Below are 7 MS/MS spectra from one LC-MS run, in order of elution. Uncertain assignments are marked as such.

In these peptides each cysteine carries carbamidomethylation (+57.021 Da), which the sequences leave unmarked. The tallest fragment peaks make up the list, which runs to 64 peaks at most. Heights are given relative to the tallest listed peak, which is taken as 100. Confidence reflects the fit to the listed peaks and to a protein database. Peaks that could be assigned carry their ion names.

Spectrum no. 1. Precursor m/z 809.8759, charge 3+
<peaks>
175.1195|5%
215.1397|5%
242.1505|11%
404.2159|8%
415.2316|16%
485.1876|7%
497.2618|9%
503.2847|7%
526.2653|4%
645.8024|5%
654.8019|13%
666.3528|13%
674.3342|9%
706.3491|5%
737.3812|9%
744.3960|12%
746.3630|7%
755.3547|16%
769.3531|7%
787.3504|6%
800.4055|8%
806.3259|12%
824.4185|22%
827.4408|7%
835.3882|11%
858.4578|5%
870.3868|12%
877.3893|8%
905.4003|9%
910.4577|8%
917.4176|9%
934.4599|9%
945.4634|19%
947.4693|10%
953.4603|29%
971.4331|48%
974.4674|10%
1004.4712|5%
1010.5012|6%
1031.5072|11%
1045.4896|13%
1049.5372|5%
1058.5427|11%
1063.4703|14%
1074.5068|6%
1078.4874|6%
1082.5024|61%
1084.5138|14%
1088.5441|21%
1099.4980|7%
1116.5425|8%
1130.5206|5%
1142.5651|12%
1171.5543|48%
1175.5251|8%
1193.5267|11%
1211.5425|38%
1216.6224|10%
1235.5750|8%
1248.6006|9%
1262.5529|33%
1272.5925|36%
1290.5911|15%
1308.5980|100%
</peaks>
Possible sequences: none found

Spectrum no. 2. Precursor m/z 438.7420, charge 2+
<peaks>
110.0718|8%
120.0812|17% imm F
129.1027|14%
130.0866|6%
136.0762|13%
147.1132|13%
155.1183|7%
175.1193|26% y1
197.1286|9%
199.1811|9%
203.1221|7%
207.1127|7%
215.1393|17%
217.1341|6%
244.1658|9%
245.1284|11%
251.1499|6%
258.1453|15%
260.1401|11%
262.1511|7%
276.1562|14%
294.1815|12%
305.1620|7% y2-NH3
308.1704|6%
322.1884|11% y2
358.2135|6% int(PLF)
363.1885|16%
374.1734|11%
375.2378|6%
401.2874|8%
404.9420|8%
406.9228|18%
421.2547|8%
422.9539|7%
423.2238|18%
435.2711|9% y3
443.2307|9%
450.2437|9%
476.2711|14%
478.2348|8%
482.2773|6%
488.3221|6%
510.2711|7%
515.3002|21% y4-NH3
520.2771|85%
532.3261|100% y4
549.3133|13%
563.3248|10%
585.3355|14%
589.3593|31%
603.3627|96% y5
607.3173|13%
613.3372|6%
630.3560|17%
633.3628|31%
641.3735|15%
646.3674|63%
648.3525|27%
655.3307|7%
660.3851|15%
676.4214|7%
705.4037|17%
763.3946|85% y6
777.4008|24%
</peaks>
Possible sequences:
#1 LCAPLFR | 0.85
#2 VMNPLFR | 0.15
Another sequence also explains some of the peaks.

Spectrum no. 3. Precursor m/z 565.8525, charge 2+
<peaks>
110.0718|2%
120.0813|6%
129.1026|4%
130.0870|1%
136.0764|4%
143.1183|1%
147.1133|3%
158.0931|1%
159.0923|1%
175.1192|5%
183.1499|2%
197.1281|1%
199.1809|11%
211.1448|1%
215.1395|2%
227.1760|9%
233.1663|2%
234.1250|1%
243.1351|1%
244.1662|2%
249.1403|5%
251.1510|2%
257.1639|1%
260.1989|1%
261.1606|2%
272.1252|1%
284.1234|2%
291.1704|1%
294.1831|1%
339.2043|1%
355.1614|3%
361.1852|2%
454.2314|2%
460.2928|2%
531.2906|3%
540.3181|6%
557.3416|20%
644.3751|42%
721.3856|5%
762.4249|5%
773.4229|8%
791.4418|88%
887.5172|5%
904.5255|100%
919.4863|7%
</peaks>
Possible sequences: unassigned

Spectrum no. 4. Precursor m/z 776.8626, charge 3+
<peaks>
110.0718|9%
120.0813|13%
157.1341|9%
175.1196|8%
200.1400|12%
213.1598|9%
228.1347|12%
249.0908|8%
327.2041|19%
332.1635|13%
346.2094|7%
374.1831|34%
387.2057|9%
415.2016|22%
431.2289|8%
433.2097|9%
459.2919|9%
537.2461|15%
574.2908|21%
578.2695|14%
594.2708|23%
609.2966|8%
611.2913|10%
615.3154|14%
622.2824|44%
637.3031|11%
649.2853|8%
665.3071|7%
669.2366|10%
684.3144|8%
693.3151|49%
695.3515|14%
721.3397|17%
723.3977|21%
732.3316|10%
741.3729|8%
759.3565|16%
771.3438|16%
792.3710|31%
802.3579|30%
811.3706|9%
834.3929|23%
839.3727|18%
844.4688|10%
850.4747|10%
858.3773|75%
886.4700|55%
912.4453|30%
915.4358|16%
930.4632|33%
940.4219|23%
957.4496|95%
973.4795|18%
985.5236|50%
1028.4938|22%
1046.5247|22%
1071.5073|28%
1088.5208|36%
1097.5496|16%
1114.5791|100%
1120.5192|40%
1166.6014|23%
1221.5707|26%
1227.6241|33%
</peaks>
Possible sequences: none found

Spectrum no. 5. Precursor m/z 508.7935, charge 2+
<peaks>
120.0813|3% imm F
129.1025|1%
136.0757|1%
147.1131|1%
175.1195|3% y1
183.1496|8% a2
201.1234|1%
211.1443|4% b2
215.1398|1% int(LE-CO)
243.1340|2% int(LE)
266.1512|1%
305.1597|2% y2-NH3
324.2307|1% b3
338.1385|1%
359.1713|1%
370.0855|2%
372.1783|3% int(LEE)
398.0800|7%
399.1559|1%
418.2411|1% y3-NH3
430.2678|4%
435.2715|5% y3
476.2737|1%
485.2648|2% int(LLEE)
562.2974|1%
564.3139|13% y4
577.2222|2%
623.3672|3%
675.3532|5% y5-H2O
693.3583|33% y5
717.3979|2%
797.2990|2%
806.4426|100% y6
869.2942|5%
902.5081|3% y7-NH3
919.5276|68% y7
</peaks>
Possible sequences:
#1 PLLEELFR | 0.90

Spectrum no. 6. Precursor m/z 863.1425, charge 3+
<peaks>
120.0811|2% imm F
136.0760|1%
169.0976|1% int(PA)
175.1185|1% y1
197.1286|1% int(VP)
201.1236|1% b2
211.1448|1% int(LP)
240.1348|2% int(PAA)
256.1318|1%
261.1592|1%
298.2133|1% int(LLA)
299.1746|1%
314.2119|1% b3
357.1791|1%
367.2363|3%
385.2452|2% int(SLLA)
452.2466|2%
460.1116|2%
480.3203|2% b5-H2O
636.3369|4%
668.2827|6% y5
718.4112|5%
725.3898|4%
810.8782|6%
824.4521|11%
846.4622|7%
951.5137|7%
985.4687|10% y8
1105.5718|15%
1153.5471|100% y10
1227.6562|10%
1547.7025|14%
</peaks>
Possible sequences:
#1 LSLLALPPSLTASAVPAAFVFDACR | 0.90

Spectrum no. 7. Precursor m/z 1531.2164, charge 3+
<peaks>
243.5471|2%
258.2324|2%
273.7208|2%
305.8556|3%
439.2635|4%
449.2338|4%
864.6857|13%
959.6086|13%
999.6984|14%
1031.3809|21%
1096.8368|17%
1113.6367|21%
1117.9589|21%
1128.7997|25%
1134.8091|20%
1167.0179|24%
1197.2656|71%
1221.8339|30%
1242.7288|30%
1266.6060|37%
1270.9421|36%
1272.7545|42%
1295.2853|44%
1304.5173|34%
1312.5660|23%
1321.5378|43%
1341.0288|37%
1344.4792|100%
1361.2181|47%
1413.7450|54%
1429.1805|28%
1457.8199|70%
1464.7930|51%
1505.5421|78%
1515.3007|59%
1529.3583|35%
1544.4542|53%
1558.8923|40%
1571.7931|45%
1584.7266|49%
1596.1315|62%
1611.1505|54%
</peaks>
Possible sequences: unidentified

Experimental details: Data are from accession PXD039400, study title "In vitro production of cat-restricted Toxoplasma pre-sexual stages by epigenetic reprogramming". Organisms in this study: Homo sapiens and Toxoplasma gondii RH. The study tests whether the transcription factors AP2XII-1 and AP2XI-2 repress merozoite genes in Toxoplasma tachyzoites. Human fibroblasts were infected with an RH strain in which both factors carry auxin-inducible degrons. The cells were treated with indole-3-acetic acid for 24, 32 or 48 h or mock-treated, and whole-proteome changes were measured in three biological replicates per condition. Experimental condition: strain: RH AP2XII-1 mAID / AP2XI-2 mAID; material: infected human foreskin fibroblast cells; genotype: AP2XII-1 and AP2XI-2 conditional double knockdown (auxin-inducible degron); treatment: indole-3-acetic acid (AP2 depletion); time: 48 h; medium: DMEM with 10% fetal bovine serum. Peptides were produced with trypsin as the protease. The instrument in this experiment was Q Exactive HF.